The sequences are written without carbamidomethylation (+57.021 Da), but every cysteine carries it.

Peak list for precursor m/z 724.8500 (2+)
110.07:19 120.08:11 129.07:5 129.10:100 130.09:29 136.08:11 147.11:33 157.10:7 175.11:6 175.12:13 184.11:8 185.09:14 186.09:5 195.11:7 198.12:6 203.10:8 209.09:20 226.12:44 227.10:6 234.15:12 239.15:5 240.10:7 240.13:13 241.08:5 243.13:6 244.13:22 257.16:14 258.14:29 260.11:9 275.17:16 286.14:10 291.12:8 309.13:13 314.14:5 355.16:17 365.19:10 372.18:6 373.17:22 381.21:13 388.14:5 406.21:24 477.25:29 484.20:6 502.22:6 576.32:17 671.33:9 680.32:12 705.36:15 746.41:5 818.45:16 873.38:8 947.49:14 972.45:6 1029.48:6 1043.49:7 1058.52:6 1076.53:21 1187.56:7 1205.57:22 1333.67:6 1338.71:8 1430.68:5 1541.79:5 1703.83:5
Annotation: 147.11 (y1 +K), 275.17 (y2 +Q), 406.21 (y3 +M), 477.25 (y4 +A), 576.32 (y5 +V), 705.36 (y6 +E), 818.45 (y7 +L), 947.49 (y8 +E), 1076.53 (y9 +E), 1205.57 (y10 +E), 1333.67 (y11 +K), 244.13 (b2 +DK), 373.17 (b3 +E), 502.22 (b4 +E), 873.38 (b7 +ELE), 972.45 (b8 +V), 1043.49 (b9 +A), 129.10 (y1-H2O), 130.09 (y1-NH3), 257.16 (y2-H2O), 258.14 (y2-NH3), 1058.52 (y9-H2O), 1187.56 (y10-H2O), 226.12 (b2-H2O), 227.10 (b2-NH3), 355.16 (b3-H2O), 484.20 (b4-H2O), 243.13 (int EL), 260.11 (int MQ), 372.18 (int EEL), 388.14 (int EEE)
Leading candidate: DKEEELEVAMQK [99%]
Chemical formula: C60H101N15O24S
Precursor mass error: -0.7 ppm
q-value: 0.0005
Observed mass: 1447.685 Da
Residues whose order the peaks leave open: none

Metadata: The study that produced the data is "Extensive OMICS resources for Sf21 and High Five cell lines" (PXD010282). Species in the dataset: Spodoptera frugiperda and Trichoplusia ni. Sample details: strain: Sf21; material: cells; extract: tryptic peptides, high pH reversed-phase prefractionated; method: MaxQuant Andromeda peak list, HCD FTMS. Proteins were digested with trypsin. The software merged each recognised isotope cluster into one peak at charge 1.